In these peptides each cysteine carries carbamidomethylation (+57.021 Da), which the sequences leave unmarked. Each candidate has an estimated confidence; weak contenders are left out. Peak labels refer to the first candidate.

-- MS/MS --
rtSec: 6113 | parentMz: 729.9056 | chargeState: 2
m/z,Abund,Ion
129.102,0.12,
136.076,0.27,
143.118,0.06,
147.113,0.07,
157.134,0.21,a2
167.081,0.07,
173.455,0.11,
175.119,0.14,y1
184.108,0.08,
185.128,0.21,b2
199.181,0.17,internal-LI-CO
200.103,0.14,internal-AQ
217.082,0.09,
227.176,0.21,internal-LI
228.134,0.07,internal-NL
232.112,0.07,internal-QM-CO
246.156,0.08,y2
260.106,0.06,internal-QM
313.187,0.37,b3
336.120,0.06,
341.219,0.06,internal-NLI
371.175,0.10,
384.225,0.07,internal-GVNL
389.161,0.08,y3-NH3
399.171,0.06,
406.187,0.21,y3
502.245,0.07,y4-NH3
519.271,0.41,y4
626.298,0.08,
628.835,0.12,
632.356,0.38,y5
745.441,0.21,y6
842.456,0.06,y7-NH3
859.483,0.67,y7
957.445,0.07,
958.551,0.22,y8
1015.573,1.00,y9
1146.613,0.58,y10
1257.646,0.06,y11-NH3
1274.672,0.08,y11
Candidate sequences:
#1 LAQMGVNLILCAR (90%)
Mods: only the fixed ones
Theoretical neutral mass: 1457.7847 Da
Mass error: +8.2 ppm
Bonds covered: 11 of 12
Taxon: Fusobacterium nucleatum
Measured neutral mass: 1457.797 Da
Order taken from the database: L1-A2

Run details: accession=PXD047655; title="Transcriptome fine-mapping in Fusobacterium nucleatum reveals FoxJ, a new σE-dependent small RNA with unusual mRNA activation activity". The sample derives from Fusobacterium nucleatum subsp. nucleatum ATCC 23726. The proteins underwent trypsin digestion. Acquisition details: instrument Orbitrap Fusion, fragmentation HCD.